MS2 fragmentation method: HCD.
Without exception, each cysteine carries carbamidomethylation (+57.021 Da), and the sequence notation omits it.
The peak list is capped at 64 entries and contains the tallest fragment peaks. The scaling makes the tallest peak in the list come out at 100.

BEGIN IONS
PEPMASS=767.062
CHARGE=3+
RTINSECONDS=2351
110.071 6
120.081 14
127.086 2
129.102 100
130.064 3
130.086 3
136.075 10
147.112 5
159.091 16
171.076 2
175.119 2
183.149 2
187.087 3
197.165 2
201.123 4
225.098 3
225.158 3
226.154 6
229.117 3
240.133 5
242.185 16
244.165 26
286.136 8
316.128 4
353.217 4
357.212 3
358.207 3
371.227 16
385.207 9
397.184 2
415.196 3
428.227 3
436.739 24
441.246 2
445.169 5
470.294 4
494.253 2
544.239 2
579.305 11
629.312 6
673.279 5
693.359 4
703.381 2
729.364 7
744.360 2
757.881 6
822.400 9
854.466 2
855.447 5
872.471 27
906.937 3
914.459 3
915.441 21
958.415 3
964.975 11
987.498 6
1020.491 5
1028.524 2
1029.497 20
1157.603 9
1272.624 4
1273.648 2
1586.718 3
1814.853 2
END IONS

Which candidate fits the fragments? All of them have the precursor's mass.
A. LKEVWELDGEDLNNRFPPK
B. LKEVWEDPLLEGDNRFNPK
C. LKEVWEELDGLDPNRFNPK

C, i.e. LKEVWEELDGLDPNRFNPK. b and y ions with a match: 13 for A, 12 for B and 20 for C.

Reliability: 0.99
Marked peaks: y1-H2O 129.10; y7 872.47; y2 244.17; y7^2 436.74; y15^2 915.44; y17^2 1029.50; b2 242.19; immonium W 159.09; b3 371.23; immonium F 120.08; y10^2 579.31; y16^2 964.98; y10 1157.60; y14^2 822.40; y18^3 729.36; y2-H2O 226.15; internal PNRFN 629.31; y13^2 757.88; y8 987.50; y7-NH3 855.45; y1 147.11; internal WEE 445.17; y17-H2O^2 1020.49; y11 1272.62; y12^2 693.36; b4 470.29; internal EV-CO 201.12; b3-H2O 353.22; internal WE 316.13; b7 914.46; internal KEV 357.21; internal EV 229.12; b2-NH3 225.16; y3 358.21; internal EVW 415.20; y7-NH3^2 428.23; y1-NH3 130.09; internal EVWE 544.24; y8^2 494.25; internal EVW-H2O 397.18